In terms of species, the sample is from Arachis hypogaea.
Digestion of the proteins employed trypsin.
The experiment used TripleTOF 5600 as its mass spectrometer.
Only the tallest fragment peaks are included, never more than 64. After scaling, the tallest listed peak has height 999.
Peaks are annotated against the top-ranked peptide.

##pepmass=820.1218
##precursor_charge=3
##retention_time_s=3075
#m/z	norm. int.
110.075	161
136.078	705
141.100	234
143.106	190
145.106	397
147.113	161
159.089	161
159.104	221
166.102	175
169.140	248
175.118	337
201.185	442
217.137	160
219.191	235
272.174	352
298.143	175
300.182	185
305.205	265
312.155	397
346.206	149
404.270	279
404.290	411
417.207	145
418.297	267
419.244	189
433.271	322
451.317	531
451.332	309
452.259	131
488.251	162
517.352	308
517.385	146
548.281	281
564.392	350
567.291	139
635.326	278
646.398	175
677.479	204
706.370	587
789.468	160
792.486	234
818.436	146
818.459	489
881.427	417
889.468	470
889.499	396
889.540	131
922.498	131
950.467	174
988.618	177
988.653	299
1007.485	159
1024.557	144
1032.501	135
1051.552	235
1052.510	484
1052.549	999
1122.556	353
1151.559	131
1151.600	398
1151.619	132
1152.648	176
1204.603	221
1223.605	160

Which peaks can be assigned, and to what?
b_7 1052.549, immonium Y 136.078, y_1 451.317, b_5 818.459, int(PVD) 312.155, b_6 889.499, y_2 564.392, b_2 517.352, b_1 404.270, y_3 677.479, y_6 988.618, b_3 646.398, a_7 1024.557, b_8 1151.619

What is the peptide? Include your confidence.
[iTRAQ8plex]-VIEGDAYVFATPVDILK[iTRAQ8plex] (90%)

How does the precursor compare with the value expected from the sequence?
Against the calculated m/z of 820.1400, the error is -22.1 ppm.

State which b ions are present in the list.
b1, b2, b3, b5, b6, b7 and b8.

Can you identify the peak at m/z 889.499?
The m/z 889.499 peak is b_6, meaning the first 6 residues (VIEGDA), charge 1+.